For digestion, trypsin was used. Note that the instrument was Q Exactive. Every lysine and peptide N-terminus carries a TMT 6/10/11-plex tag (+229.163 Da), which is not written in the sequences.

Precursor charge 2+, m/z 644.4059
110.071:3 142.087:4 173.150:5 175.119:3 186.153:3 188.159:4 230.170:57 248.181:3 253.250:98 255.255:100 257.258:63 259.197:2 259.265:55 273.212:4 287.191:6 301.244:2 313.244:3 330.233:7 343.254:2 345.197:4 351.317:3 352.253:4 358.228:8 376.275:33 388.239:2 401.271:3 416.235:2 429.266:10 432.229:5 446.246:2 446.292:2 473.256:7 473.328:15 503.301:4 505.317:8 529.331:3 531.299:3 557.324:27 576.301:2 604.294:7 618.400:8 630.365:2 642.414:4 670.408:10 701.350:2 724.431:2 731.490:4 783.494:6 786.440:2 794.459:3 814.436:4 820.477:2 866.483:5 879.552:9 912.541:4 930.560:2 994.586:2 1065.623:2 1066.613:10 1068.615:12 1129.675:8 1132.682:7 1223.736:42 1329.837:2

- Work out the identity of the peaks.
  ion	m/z
whole tag	230.170
a1	259.197
b1	287.191
a2	330.233
b2	358.228
y1	376.275
a3	401.271
b3	429.266
y2	505.317
a4	529.331
b4	557.324
y3	618.400
a5	642.414
b5	670.408
y4	731.490
b6	783.494
b7	912.541

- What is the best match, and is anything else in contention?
  GAAQILEK
Posterior probability: 0.99
Next best: none in contention